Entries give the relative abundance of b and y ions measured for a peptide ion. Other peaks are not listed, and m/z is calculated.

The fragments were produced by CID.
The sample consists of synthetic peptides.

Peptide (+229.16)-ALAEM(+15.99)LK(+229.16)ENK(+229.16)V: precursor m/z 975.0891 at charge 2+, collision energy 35
916.5496:100 = b10^2
616.3779:49 = b7^2
589.3871:44 = y3
614.3711:36 = b4
718.4297:25 = y4
1075.6876:25 = y5
1360.7910:24 = b8
414.2914:22 = b2
824.9890:20 = y10^2
475.3441:19 = y2
1188.7716:19 = y6
301.2073:15 = b1
485.3285:15 = b3
768.4470:15 = y9^2
874.4905:15 = b6
1231.7484:15 = b7
668.4072:12 = y7^2
1335.8070:12 = y7
1464.8496:10 = y8
761.4065:8 = b5
1535.8867:8 = y9
680.8992:7 = b8^2
1474.8340:7 = b9
737.9207:5 = b9^2
594.8895:3 = y6^2
732.9285:3 = y8^2
1648.9708:3 = y10
538.3474:2 = y5^2

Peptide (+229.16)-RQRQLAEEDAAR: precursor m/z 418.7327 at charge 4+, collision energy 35
452.5792:100 = b9^3
371.2226:71 = b7^3
317.1932:43 = y3
432.2201:27 = y4
476.2582:21 = b10^3
175.1190:19 = y1
328.2084:19 = b6^3
561.2627:19 = y5
499.9372:16 = b11^3
678.3651:16 = b9^2
246.1561:14 = y2
266.8347:14 = b4^3
713.8837:12 = b10^2
304.5294:11 = b5^3
257.6686:8 = b2^2
556.3303:8 = b7^2
491.8090:7 = b6^2
335.7191:6 = b3^2
690.3053:6 = y6
456.2905:5 = b5^2
620.8516:5 = b8^2
345.6563:3 = y6^2
386.2713:3 = b1
386.8669:3 = y10^3
514.3299:3 = b2
670.4310:3 = b3
159.1002:2 = y3^2
193.6393:2 = b1^2
216.6137:2 = y4^2
381.1748:2 = y7^2
579.7968:2 = y10^2
761.3424:2 = y7
224.1485:1 = b3^3
281.1350:1 = y5^2
437.7169:1 = y8^2
643.8260:1 = y11^2

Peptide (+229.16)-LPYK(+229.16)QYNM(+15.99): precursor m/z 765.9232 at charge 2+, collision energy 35
1188.5920:100 = y7
683.4002:95 = b7^2
343.2543:75 = b1
594.7997:41 = y7^2
626.3787:35 = b6^2
544.8470:19 = b5^2
480.8178:9 = b4^2
960.6282:7 = b4
603.3704:5 = b3
928.4760:5 = y5
1088.6869:5 = b5
1251.7501:5 = b6
280.0962:2 = y2
440.3070:2 = b2
443.1595:2 = y3
546.2733:2 = y6^2
571.2181:2 = y4
1091.5393:2 = y6

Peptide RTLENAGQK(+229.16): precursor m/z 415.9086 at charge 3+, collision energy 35
376.2757:100 = y1
371.6957:79 = b7^2
435.7250:61 = b8^2
343.1850:56 = b6^2
281.1815:42 = y3^2
504.3343:39 = y2
685.3628:35 = b6
252.6708:30 = y2^2
561.3558:24 = y3
614.3256:19 = b5
316.7001:13 = y4^2
742.3842:13 = b7
186.1237:10 = b3^2
373.7216:10 = y5^2
307.6665:8 = b5^2
500.2827:7 = b4
545.3087:7 = y8^2
438.2429:3 = y6^2
129.5817:2 = b2^2
250.6450:2 = b4^2
494.7849:2 = y7^2
258.1561:1 = b2

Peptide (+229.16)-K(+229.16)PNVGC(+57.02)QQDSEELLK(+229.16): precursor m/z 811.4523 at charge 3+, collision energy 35
743.3978:100 = b9^2
915.9565:60 = b12^2
947.5611:56 = y6
376.2757:51 = y1
972.4985:44 = b13^2
489.3598:40 = y2
587.4281:36 = b1
731.4865:33 = y4
685.8844:32 = b8^2
786.9139:32 = b10^2
851.4352:30 = b11^2
923.4644:29 = y14^2
1062.5880:29 = y7
602.4438:27 = y3
621.8551:27 = b7^2
768.3823:24 = y11^2
1029.0405:24 = b14^2
1190.6466:19 = y8
430.7682:11 = y5^2
860.5291:11 = y5
1114.6443:11 = b6
301.7256:10 = y3^2
798.5238:10 = b3
897.5922:10 = b4
557.8258:8 = b6^2
954.6136:8 = b5
1535.7573:6 = y11
477.8105:5 = b5^2
531.7977:5 = y7^2
739.8715:5 = y10^2
874.9379:5 = y13^2
1845.9214:5 = y14
294.2177:3 = b1^2
342.7441:3 = b2^2
474.2842:3 = y6^2
659.8562:3 = y9^2
684.4809:3 = b2
1242.7029:3 = b7
1485.7885:3 = b9
399.7655:2 = b3^2
449.2997:2 = b4^2
595.8270:2 = y8^2
1318.7052:2 = y9

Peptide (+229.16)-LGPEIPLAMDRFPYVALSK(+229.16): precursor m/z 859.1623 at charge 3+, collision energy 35
1117.1162:100 = y18^2
919.0158:65 = y14^2
655.3951:64 = y9^2
1088.6055:48 = y17^2
975.5579:43 = y15^2
626.3711:37 = b4
739.4551:37 = b5
1006.6135:35 = y7
711.9025:33 = b11^2
647.4290:30 = y4
1266.6965:28 = b10
712.9086:25 = y10^2
1153.6819:20 = y8
343.2543:17 = b1
463.3078:15 = y2
1057.0895:14 = b17^2
400.2757:13 = b2
576.3918:13 = y3
785.4366:12 = b12^2
746.4974:11 = y5
376.2757:8 = y1
813.9474:8 = y12^2
915.4947:8 = b14^2
1100.6055:8 = b18^2
949.5920:7 = b7
1020.6291:7 = b8
909.5607:5 = y6
965.0289:5 = b15^2
1000.5475:5 = b16^2
577.3445:4 = y8^2
1040.0791:4 = y16^2
1151.6696:4 = b9
1309.7830:4 = y9
1837.0243:4 = y14
778.4288:3 = y11^2
833.9631:2 = b13^2
870.4894:2 = y13^2
836.5079:1 = b6
1555.8503:1 = y11

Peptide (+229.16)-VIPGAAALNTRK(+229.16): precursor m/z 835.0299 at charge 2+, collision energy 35
1227.7371:100 = y10
442.3227:37 = b2
329.2386:27 = b1
1340.8212:18 = y11
614.3722:14 = y10^2
1293.7841:14 = b11
376.2757:11 = y1
670.9142:11 = y11^2
647.3956:7 = b11^2
747.4675:5 = y4
931.5886:5 = y6
1002.6257:5 = y7
1130.6843:5 = y9
667.4340:4 = b5
633.4245:3 = y3
738.4711:3 = b6
809.5082:3 = b7
596.3969:2 = b4
860.5515:2 = y5
1073.6628:2 = y8
922.5923:1 = b8

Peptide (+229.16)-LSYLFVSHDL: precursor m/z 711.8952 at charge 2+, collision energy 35
646.3478:100 = b9^2
952.5705:40 = b6
1039.6025:28 = b7
853.5021:22 = b5
471.2198:12 = y4
384.1878:10 = y3
593.3496:9 = b3
588.8344:7 = b8^2
570.2882:5 = y5
343.2543:2 = b1
430.2863:1 = b2
706.4337:1 = b4
830.4407:1 = y7
1080.5360:1 = y9